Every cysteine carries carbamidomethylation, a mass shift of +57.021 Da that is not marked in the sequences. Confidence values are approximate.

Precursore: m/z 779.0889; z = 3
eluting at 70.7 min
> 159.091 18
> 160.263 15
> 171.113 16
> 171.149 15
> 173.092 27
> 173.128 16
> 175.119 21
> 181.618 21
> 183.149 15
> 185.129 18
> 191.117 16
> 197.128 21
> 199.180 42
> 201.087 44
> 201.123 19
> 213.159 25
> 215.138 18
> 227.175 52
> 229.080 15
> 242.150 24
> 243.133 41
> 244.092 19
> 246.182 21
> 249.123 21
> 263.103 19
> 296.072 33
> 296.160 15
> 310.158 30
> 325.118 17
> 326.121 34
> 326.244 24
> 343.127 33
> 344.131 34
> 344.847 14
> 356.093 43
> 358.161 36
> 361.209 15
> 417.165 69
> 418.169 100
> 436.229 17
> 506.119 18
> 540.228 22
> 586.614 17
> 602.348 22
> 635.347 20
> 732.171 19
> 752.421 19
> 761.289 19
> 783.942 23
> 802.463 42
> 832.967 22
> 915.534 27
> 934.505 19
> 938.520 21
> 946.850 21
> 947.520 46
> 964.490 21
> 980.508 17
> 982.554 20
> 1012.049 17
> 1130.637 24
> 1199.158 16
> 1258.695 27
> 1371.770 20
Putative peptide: EALEDIVGHLQSQLSIQLDVK - very strong
Calculated monoisotopic mass: 2334.2431 Da
Precursor error: +0.8 ppm
Explained intensity: 26%
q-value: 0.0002
Neutral mass: 2334.245 Da
Order taken from the database: E1-A2, L3-I6, V7-H9, S12-Q13, S15-I16, Q17-L18, V20-K21
Marked peaks: y2 +VK 246.182, y3 +D 361.209, y5 +QL 602.348, y7 +SI 802.463, y8 +L 915.534, y10 +SQ 1130.637, y11 +Q 1258.695, y12 +L 1371.770, y15++ +VGH 832.967, b2 +EA 201.087, b9 964.490, y17-NH3++ 938.520, b3-H2O 296.160, b5-H2O 540.228, a2 173.092, internal-LED 358.161, internal-GHLQ 436.229

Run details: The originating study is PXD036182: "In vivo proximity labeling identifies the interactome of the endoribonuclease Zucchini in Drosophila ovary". The biological source of the sample is Drosophila melanogaster. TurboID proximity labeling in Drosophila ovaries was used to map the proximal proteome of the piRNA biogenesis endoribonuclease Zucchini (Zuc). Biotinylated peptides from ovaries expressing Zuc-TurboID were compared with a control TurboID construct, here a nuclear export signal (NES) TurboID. Ovaries lysed in SDS, acetone precipitated, urea denatured, reduced, alkylated, trypsin digested; biotinylated peptides enriched on streptavidin beads and eluted with acetonitrile/TFA; label-free LC-MS/MS on Orbitrap Eclipse. Experimental condition: material: ovary; extract: streptavidin-enriched biotinylated peptides. The peptides result from digestion with trypsin. The measurements used Orbitrap Eclipse as the mass spectrometer and HCD for fragmentation.